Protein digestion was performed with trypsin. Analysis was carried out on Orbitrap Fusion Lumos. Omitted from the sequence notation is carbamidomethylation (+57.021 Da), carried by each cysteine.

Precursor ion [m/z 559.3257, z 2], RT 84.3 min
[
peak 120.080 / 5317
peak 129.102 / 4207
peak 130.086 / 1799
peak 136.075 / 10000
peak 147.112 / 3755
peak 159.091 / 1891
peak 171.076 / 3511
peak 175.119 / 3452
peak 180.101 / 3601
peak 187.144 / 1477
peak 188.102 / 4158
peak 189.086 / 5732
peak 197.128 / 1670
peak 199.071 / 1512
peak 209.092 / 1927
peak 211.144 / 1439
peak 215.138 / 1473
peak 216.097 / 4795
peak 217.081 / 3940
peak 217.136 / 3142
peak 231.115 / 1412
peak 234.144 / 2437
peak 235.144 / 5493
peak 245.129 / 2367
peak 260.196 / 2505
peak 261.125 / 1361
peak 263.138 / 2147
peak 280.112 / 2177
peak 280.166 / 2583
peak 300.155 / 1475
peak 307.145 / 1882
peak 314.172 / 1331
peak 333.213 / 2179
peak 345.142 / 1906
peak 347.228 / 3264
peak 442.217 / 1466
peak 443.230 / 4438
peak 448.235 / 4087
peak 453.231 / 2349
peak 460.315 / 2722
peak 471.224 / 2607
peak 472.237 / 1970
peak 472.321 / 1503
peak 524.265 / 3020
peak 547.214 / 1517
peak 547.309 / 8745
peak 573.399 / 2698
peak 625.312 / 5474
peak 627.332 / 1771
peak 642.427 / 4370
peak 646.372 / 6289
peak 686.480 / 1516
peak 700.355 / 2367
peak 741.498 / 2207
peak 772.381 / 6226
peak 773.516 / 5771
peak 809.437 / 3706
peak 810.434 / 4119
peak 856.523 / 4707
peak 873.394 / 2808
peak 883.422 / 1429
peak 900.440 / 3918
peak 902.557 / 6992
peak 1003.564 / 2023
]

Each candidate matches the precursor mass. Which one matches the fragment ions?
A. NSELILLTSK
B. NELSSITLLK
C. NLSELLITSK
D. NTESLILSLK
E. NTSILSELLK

Pick D, NTESLILSLK.

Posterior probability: 0.99
Annotation: 902.557 y8 | 773.516 y7 | 216.097 b2 | 129.102 y1-H2O | 188.102 a2 | 147.112 y1 | 347.228 y3 | 460.315 y4 | 573.399 y5 | 260.196 y2 | 345.142 b3 | 130.086 y1-NH3 | 686.480 y6 | 199.071 b2-NH3